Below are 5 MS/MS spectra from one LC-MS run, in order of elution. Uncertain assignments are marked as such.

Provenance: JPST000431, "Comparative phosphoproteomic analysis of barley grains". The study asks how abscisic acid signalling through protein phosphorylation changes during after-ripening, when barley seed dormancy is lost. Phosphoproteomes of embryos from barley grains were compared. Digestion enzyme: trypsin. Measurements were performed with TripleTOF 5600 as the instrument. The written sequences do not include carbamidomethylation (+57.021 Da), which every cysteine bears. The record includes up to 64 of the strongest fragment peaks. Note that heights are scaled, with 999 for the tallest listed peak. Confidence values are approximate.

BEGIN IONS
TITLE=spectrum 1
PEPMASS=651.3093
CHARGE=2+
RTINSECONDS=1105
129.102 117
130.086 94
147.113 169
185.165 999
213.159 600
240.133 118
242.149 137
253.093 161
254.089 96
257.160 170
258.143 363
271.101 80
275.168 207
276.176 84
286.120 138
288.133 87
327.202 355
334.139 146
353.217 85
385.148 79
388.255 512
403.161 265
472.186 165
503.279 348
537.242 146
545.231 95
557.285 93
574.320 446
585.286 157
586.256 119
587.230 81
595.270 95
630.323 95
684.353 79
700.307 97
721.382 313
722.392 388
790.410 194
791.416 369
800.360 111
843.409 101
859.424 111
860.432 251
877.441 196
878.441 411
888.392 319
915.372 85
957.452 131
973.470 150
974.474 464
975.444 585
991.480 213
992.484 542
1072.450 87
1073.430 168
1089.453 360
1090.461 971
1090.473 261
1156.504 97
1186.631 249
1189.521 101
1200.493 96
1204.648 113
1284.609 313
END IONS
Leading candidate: LVNSS(ph)FADLQK
Assignment confidence: good
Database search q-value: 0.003
Annotated peaks: 147.113 y1 | 275.168 y2 | 388.255 y3 | 503.279 y4 | 574.320 y5 | 721.382 y6 | 888.392 y7 | 1089.453 y9 | 545.231 y9++ | 213.159 b2 | 327.202 b3 | 129.102 y1-H2O | 130.086 y1-NH3 | 257.160 y2-H2O | 258.143 y2-NH3 | 557.285 y5-NH3 | 790.410 y7-H3PO4 | 877.441 y8-H3PO4 | 991.480 y9-H3PO4 | 1072.450 y9-NH3 | 586.256 y10-NH3++ | 630.323 b6-H3PO4 | 185.165 a2 | 242.149 internal LQ | 334.139 internal FAD

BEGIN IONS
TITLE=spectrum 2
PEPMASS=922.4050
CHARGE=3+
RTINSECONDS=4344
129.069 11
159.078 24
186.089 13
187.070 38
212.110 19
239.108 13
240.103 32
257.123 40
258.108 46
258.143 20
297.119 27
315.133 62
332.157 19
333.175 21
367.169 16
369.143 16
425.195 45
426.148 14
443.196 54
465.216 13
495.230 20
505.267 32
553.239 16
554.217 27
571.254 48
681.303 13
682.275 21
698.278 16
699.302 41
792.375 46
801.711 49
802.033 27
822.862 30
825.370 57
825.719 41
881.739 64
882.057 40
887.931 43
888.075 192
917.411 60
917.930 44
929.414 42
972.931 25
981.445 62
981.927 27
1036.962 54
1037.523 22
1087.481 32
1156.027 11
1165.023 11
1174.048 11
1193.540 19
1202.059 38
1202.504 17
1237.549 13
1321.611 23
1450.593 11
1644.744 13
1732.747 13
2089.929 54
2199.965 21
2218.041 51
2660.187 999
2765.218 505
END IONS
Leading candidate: DAAGQQHTPAAGEYAGTGT(ph)HGAEATGEK at M+2
Assignment confidence: speculative
Other candidates: DAAGQQHT(ph)PAAGEYAGTGTHGAEATGEK at M+2 [speculative]; DAAGQQHTPAAGEYAGT(ph)GTHGAEATGEK at M+2 [speculative]; DAAGQQHTPAAGEY(ph)AGTGTHGAEATGEK at M+2 [speculative]
Annotated peaks (best match): 333.175 y3 | 505.267 y5 | 187.070 b2 | 258.108 b3 | 315.133 b4 | 443.196 b5 | 571.254 b6 | 699.302 b14++ | 258.143 y2-H2O | 297.119 b4-H2O | 553.239 b6-H2O | 554.217 b6-NH3 | 1087.481 b12-H2O | 159.078 a2

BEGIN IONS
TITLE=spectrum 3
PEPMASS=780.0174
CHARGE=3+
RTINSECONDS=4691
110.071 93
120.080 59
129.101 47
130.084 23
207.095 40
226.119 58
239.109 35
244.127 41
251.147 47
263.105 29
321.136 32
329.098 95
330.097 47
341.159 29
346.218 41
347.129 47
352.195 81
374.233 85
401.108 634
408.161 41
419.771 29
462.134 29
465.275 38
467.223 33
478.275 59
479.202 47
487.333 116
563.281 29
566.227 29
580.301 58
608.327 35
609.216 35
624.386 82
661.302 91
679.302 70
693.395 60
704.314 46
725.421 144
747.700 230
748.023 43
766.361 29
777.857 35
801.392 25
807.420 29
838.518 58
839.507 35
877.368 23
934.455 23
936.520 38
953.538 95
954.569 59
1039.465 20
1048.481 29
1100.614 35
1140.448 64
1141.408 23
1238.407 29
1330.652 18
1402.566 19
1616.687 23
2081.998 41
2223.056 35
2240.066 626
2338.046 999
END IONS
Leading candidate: S(ph)ASHNSLSGSDDFDLTHLLNK
Assignment confidence: tentative
Other candidates: SAS(ph)HNSLSGSDDFDLTHLLNK [speculative]; SASHNSLSGS(ph)DDFDLTHLLNK [speculative]; SASHNS(ph)LSGSDDFDLTHLLNK [speculative]
Annotated peaks (best match): 374.233 y3 | 487.333 y4 | 624.386 y5 | 725.421 y6 | 838.518 y7 | 953.538 y8 | 1100.614 y9 | 608.327 y10++ | 1330.652 y11 | 1039.465 b19++ | 129.101 y1-H2O | 130.084 y1-NH3 | 244.127 y2-NH3 | 936.520 y8-NH3 | 2081.998 y19-H2O | 479.202 b5-H3PO4 | 566.227 b6-H3PO4 | 766.361 b8-H3PO4 | 1140.448 b12-H3PO4 | 1402.566 b14-H3PO4 | 1616.687 b16-H3PO4 | 877.368 b17-H3PO4++ | 2338.046 p | 467.223 internal DLTH | 110.071 immonium H | 120.080 immonium F

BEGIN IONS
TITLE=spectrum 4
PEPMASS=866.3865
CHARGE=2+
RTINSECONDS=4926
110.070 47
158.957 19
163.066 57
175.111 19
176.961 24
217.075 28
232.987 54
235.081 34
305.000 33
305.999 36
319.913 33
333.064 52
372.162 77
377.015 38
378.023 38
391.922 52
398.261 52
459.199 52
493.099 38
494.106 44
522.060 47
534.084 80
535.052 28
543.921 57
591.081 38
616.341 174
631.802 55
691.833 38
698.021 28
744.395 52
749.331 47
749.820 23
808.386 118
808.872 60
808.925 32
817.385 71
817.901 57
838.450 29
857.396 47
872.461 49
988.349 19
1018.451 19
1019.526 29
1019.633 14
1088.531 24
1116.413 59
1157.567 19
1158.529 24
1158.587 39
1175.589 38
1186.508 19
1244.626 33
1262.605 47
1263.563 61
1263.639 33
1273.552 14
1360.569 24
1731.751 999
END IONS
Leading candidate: YAHSSS(ph)FQQPATATR
Assignment confidence: tentative
Other candidates: YAHSS(ph)SFQQPATATR [speculative]
Annotated peaks (best match): 616.341 y6 | 744.395 y7 | 872.461 y8 | 1019.526 y9 | 1186.508 y10 | 1273.552 y11 | 1360.569 y12 | 749.331 y13++ | 372.162 b3 | 459.199 b4 | 988.349 b8 | 1116.413 b9 | 1088.531 y10-H3PO4 | 1175.589 y11-H3PO4 | 1262.605 y12-H3PO4 | 631.802 y12-H3PO4++ | 1018.451 b9-H3PO4 | 817.385 p-H3PO4++ | 1731.751 p | 110.070 immonium H

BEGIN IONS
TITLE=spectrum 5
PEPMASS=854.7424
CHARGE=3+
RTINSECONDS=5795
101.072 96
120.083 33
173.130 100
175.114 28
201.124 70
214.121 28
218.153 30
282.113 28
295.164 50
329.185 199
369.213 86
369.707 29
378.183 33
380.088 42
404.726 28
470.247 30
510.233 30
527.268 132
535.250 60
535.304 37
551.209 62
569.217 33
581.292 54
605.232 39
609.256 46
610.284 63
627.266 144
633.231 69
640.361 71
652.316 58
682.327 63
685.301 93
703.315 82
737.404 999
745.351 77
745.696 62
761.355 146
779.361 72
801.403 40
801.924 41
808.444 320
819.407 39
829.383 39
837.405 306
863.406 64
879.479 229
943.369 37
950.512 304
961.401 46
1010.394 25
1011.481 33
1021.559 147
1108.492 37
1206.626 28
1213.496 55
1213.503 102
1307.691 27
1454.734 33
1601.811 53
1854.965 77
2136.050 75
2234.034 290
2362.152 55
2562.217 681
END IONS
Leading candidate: SLQPDS(ph)PGVFFTNAAAAAPLGSAHR
Assignment confidence: firm
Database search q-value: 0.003
Annotated peaks: 470.247 y4 | 527.268 y5 | 640.361 y6 | 737.404 y7 | 369.213 y7++ | 808.444 y8 | 404.726 y8++ | 879.479 y9 | 950.512 y10 | 1021.559 y11 | 1206.626 y13 | 1307.691 y14 | 1454.734 y15 | 1601.811 y16 | 801.403 y16++ | 1854.965 y19 | 1011.481 y20++ | 2234.034 y22 | 745.351 y22+++ | 201.124 b2 | 329.185 b3 | 961.401 b9 | 1108.492 b10 | 510.233 y5-NH3 | 2136.050 y22-H3PO4 | 610.284 b6-H3PO4 | 173.130 a2 | 2562.217 p | 214.121 internal AAA | 380.088 internal PDS(ph) | 633.231 internal PDS(ph)PGV | 101.072 immonium Q | 120.083 immonium F